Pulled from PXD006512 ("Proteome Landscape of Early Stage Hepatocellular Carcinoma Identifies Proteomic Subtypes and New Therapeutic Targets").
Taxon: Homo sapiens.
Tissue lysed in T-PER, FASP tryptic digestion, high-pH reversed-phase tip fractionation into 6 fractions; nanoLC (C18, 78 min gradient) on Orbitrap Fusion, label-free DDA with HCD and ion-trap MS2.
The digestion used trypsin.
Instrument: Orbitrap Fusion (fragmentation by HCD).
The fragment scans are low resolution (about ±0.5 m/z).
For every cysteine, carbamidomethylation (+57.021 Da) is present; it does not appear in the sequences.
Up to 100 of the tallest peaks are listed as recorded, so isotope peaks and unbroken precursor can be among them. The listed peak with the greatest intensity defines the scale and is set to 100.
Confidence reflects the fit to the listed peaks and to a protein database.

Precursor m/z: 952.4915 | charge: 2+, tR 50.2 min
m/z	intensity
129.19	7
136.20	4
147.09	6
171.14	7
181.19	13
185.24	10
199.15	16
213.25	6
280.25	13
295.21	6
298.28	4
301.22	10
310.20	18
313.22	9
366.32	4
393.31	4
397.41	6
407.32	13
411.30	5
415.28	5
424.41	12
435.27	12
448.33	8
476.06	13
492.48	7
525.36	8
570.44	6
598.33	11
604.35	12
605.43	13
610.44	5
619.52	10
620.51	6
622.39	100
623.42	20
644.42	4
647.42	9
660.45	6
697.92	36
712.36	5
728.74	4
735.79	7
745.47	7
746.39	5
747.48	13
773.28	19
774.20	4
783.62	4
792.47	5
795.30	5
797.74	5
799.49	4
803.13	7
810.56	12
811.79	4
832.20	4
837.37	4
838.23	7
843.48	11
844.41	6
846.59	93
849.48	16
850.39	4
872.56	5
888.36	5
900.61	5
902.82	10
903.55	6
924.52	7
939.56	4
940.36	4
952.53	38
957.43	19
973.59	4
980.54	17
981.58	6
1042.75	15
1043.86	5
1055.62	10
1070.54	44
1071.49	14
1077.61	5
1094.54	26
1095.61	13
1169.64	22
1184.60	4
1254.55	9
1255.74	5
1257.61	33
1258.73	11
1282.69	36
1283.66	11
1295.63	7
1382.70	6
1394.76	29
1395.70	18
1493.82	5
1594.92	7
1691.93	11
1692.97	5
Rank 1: VLPTVHYNMGGIPTNYK - 0.99
Modifications: none
Error: +1.2 ppm
Intensity explained: 56%
Bond coverage: 12 of 16
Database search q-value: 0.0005
Taxon: Homo sapiens
Measured neutral mass: 1902.968 Da
Termini: one end was not made by the enzyme
Order taken from the database: V1-L2, P3-T4, N15-Y16
Assigned peaks:
| m/z | ion |
|---|---|
| 622.39 | y5 |
| 846.59 | y15++ |
| 697.92 | y12++ |
| 1282.69 | b12 |
| 1257.61 | y11 |
| 1394.76 | y12 |
| 1094.54 | y10 |
| 1169.64 | b11 |
| 623.42 | y5 iso1 |
| 310.20 | y2 or b3 |
| 1395.70 | y12 iso1 |
| 980.54 | y9 |
| 849.48 | y8 |
| 407.32 | y3-NH3 |
| 747.48 | y13++ |
| 604.35 | y5-H2O |
| 810.56 | b7 |
| 424.41 | y3 |
| 1691.93 | y15 |
| 1283.66 | b12 iso1 |
| 1258.73 | y11 iso1 |
| 1055.62 | b9 |
| 619.52 | a6 |
| 185.24 | a2 |
| 647.42 | b6 |
| 525.36 | y4 |
| 924.52 | b8 |
| 492.48 | b5-H2O |
| 129.19 | y1-H2O |
| 147.09 | y1 |
| 213.25 | b2 |
| 981.58 | y9 iso1 |
| 1077.61 | y10-NH3 |
| 1692.97 | y15 iso1 |
| 411.30 | b4 |
| 1493.82 | y13 |
| 136.20 | Imm-Y |
| 850.39 | y8 iso1 |
| 393.31 | b4-H2O |